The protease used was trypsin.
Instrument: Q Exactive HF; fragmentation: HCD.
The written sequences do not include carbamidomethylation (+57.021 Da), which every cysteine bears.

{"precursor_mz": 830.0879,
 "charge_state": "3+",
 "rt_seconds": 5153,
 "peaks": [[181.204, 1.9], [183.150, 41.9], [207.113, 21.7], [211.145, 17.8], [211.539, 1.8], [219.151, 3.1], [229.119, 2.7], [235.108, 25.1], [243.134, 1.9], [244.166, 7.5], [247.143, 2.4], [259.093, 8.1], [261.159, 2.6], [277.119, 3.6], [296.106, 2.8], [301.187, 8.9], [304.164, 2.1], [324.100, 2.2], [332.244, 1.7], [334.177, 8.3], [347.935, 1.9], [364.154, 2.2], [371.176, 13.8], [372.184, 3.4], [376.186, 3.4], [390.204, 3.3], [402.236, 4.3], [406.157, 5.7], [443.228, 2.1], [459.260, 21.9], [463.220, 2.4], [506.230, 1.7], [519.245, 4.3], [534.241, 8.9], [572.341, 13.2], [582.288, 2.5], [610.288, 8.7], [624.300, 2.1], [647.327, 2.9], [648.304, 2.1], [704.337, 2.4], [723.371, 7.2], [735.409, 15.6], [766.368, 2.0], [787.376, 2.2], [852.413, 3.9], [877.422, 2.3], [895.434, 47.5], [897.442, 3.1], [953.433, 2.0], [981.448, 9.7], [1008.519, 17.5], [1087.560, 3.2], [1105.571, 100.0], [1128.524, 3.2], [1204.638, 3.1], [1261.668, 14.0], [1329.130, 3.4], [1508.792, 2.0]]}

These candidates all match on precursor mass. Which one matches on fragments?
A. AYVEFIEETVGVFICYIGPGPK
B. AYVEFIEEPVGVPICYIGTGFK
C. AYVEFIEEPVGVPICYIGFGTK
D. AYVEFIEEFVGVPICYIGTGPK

Option D, AYVEFIEEFVGVPICYIGTGPK.

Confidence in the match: 99%
Labelled peaks:
- internal-PI-28, 183.150
- a2, 207.113
- internal-PI, 211.145
- internal-FV-28, 219.151
- internal-VE, 229.119
- b2, 235.108
- internal-IE, 243.134
- y2, 244.166
- internal-FV, 247.143
- internal-EE, 259.093
- internal-FI, 261.159
- internal-EF, 277.119
- internal-CY-28, 296.106
- y3, 301.187
- internal-FVG, 304.164
- internal-CY, 324.100
- b3, 334.177
- internal-PIC, 371.176
- internal-VEF, 376.186
- internal-EFI, 390.204
- y4, 402.236
- y5, 459.260
- b4, 463.220
- internal-EFIE, 519.245
- internal-PICY, 534.241
- y6, 572.341
- b5, 610.288
- internal-PICYI, 647.327
- b6, 723.371
- y7, 735.409
- b7, 852.413
- y8-18, 877.422
- y8, 895.434
- b8, 981.448
- y9, 1008.519
- y10-18, 1087.560
- y10, 1105.571
- b9, 1128.524
- y11, 1204.638
- y12, 1261.668